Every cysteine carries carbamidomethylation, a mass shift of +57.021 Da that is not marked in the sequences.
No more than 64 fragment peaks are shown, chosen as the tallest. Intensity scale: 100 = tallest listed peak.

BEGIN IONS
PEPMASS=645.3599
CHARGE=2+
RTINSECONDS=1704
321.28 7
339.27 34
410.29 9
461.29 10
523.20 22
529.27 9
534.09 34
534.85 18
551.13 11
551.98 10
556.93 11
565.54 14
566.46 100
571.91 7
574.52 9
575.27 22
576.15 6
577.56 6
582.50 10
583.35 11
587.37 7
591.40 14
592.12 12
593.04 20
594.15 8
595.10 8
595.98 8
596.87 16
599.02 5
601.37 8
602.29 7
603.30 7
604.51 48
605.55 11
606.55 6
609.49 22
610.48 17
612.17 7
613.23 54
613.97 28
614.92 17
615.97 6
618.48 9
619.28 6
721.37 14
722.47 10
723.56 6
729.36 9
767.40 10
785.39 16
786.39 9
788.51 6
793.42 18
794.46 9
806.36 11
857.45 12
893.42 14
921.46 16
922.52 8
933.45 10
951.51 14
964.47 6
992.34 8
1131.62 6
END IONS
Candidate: ASPIK(+8)M(ox)DLAPSK(+8) (0.99)
Modifications: a heavy SILAC label on K5, oxidation on M6 and a heavy SILAC label on K12 | Molecular formula: C43[13C]12H96N10[15N]4O18S | Calculated monoisotopic mass: 1288.7032 Da | Precursor mass error: +1.6 ppm | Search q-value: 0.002 | Protein: Microtubule-associated protein 4 (MAP4, P27816) | Taxon: Homo sapiens | Measured neutral mass: 1288.705 Da | Residues whose order the peaks leave open: A1-S2, P3-I4, M6-D7, P10-K12
Identified fragments: {"339.27": "y3", "410.29": "y4", "523.20": "y5", "785.39": "y7", "921.46": "y8", "461.29": "y8++", "1131.62": "y10", "566.46": "y10++", "767.40": "b7", "951.51": "b9", "321.28": "y3-H2O", "933.45": "b9-H2O", "786.39": "y7 iso1", "922.52": "y8 iso1"}

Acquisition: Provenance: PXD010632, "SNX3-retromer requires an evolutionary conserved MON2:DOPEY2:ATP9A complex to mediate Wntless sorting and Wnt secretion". The sample material stems from Homo sapiens. Sample conditions: strain: RPE-1; material: cell lysate; extract: GFP nanotrap immunoprecipitation; silac channels: GFP (light), GFP-SNX3 (medium), GFP-SNX12 (heavy). Protein digestion was performed with trypsin. Fragmentation: CID; instrument: LTQ Orbitrap Velos. Fragment m/z values are accurate only to about 0.5.